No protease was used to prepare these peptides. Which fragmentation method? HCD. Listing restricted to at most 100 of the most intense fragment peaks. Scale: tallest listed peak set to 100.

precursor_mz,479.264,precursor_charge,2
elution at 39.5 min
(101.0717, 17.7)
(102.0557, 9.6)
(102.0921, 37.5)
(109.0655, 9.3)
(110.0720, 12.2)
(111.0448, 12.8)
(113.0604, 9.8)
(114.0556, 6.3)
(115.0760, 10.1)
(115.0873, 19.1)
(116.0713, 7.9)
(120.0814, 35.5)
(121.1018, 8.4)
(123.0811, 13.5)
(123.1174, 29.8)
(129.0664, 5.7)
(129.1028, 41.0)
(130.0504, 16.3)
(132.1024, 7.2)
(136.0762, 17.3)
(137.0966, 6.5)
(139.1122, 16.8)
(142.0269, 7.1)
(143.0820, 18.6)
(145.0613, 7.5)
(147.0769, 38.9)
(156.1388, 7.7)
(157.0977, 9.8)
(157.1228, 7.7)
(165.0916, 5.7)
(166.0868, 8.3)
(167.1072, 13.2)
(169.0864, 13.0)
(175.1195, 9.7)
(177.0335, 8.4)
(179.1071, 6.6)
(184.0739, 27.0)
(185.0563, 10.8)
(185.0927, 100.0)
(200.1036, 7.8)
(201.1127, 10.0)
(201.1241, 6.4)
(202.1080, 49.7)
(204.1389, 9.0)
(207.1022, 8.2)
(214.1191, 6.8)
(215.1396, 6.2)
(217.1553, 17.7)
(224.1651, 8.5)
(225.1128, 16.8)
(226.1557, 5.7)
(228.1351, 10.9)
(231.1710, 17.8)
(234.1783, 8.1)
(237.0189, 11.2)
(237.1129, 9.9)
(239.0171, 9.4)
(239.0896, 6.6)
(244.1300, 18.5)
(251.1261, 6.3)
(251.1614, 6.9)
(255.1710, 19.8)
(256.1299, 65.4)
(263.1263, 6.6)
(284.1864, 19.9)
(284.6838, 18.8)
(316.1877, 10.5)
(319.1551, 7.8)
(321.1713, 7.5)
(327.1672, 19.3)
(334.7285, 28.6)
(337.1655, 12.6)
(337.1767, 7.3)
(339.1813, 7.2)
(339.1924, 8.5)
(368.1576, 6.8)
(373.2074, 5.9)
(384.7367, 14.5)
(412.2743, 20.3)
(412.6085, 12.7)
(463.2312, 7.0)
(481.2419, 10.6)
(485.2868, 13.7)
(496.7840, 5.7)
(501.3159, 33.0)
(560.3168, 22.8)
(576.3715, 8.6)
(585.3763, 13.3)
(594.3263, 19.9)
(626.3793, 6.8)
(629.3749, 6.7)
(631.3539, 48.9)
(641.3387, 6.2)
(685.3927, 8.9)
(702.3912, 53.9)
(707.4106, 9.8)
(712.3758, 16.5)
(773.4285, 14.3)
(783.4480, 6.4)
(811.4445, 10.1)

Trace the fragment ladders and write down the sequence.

A neutral mass of 956.513 Da follows from the precursor at m/z 479.264 with charge 2+.

Starting from water plus a proton (19.018), the y series reads from the C-terminus:
y? 147.0769: +128.0591 = possibly Q, or A + G
y? 560.3168: +413.2399 = a stretch of undetermined residues
y? 631.3539: +71.0371 = A
y? 702.3912: +71.0373 = A
y? 773.4285: +71.0373 = A
From: last y ion; to: whole peptide (MH+); difference: 184.09 = possibly P + S

Start at 1.007 (a proton) and follow the b series from the N-terminus:
b1 114.0556: +113.0483 = A with the terminal +42.01
b2 185.0927: +71.0371 = A
b3 256.1299: +71.0372 = A
b4 327.1672: +71.0373 = A
b? 641.3387: +314.1715 = possibly K + W
b? 712.3758: +71.0371 = A
b? 811.4445: +99.0687 = V
Last b -> MH+ - H2O (whole peptide): 128.07 = possibly Q, or A + G

b 641.3387 plus y 560.3168 differs from the neutral mass plus two protons by 243.13 = possibly D + K, or R + S

Combined: [+42.0106]-AAAAA[243.13]AV[128.0591]. These steps give only the mass of each gap.

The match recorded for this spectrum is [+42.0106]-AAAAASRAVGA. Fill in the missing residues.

SR weighs 243.133, for the gap of 243.13.
GA weighs 128.059, for the gap of 128.0591.
Whole peptide: calculated 956.504 Da, measured 956.513.

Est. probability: 0.99
Fragment matches: 185.09 b2 | 256.13 b3 | 702.39 y8 | 631.35 y7 | 147.08 y2 | 560.32 y6 | 327.17 b4 | 712.38 b8 | 773.43 y9 | 228.14 a3 | 811.44 b9 | 157.10 a2 | 321.17 b7++ | 214.12 AAA internal | 783.45 a9 | 114.06 b1 | 641.34 b7 | 129.07 y2-H2O